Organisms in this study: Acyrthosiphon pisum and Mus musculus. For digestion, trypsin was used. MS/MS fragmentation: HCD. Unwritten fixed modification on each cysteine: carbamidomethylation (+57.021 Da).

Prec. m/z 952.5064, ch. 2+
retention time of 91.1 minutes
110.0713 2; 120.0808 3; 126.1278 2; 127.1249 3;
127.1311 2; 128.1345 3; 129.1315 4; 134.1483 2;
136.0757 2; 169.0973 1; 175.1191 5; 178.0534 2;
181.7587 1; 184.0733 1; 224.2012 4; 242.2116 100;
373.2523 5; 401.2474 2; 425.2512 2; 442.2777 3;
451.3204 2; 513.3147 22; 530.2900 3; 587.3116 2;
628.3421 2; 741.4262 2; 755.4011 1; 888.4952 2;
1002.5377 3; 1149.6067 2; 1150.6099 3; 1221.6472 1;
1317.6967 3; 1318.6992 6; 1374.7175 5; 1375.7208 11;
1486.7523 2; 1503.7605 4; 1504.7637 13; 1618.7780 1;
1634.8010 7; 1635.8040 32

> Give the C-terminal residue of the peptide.
Arginine (R)

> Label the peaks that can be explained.
175.12	y1
442.28	y4
513.31	y5
628.34	y6
741.43	y7
888.50	y8
1002.54	y9
1149.61	y10
1317.70	y12
1374.72	y13
1503.76	y14
1634.80	y15
425.25	y4-NH3
120.08	immonium F
1150.61	y10 isotope

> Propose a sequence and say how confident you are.
RIMEGPAFNFLDAPAVR
Assignment confidence: 90%

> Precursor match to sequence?
Error +10.9 ppm vs. calculated m/z 952.4960.